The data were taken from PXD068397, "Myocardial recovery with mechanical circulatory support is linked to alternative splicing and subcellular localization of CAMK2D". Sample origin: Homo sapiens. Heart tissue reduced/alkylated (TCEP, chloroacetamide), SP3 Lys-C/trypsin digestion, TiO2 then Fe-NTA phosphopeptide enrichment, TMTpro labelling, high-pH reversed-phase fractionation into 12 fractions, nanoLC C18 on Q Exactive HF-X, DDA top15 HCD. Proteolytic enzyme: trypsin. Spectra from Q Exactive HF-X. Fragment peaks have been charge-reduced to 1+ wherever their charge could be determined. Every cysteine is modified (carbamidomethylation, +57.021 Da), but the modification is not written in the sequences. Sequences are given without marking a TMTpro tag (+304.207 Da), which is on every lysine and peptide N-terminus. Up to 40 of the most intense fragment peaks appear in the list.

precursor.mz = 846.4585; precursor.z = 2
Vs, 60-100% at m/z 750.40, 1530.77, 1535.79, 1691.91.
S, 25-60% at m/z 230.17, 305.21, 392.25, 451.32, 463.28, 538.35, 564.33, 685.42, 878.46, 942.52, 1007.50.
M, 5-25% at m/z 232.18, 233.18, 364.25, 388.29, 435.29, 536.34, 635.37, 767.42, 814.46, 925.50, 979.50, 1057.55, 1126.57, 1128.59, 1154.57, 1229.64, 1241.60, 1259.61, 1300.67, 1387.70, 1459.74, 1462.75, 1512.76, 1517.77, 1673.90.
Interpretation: SATADQEFSK 99%
Elemental formula: C61[13C]14H120N14[15N]4O25
Protein's organism: Homo sapiens
Precursor neutral mass: 1690.902 Da
Labelled peaks: intact tag (305.21), a1 (364.25), b1 (392.25), a2 (435.29), y1 (451.32), b2 (463.28), a3 (536.34), y2 (538.35), b3 (564.33), b4 (635.37), y3 (685.42), b5 (750.40), y4 (814.46), b6 (878.46), y5-NH3 (925.50), y5 (942.52), a7 (979.50), b7 (1007.50), y6 (1057.55), a8 (1126.57), y7 (1128.59), b8 (1154.57), y8 (1229.64), b9 (1241.60), y9 (1300.67), prec (1691.91)